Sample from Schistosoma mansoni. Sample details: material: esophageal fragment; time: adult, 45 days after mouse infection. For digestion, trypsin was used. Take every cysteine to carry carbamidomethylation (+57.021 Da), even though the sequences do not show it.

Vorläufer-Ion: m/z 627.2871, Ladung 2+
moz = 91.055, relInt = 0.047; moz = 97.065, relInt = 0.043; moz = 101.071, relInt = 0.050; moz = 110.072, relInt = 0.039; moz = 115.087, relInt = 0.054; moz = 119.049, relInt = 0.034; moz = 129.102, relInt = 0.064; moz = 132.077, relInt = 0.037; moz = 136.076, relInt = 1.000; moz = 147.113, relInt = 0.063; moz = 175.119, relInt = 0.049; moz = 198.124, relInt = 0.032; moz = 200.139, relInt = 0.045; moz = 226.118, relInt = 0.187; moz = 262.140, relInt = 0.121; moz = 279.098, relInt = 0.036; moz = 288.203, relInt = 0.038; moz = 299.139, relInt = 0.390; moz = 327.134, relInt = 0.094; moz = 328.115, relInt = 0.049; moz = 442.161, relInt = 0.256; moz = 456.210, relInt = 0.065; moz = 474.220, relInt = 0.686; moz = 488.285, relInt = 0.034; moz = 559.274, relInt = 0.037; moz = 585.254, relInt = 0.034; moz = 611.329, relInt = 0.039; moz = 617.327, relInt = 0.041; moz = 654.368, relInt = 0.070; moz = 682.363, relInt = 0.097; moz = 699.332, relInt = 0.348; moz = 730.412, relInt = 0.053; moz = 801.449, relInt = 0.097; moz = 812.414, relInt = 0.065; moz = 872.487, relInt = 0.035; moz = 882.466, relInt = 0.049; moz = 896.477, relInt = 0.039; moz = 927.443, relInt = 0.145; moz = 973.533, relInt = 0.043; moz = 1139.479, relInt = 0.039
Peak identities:
y1: 147.113
y2: 262.140
y4: 474.220
y6: 699.332
y7: 812.414
y8: 927.443
b2: 327.134
b3: 442.161
y1-H2O: 129.102
y4-H2O: 456.210
y5-NH3: 585.254
a2: 299.139
int PQ-CO: 198.124
int PQ: 226.118
int YD: 279.098
int PDD: 328.115
Imm-Q: 101.071
Imm-Y: 136.076
Putative IDs:
1. YYDLPQPDDK, probability 0.99
Elemental formula: C57H80N12O20; Mass error: -1.2 ppm; Bonds covered: 6 of 9; From protein: Glutamine synthetase (G4V9E4); Position in protein: 18-27; Taxon: Schistosoma mansoni; Observed mass: 1252.560 Da; Residues the ladder does not order: P5-Q6, P7-D8
Probably mixed in: VGRPSNAPQTAALEAELR [z=3] - y1 175.119, y2 288.203, y4 488.285, b6 611.329, y5 617.327, b7 682.363, y6 730.412, y7 801.449, y8 872.487, y9 973.533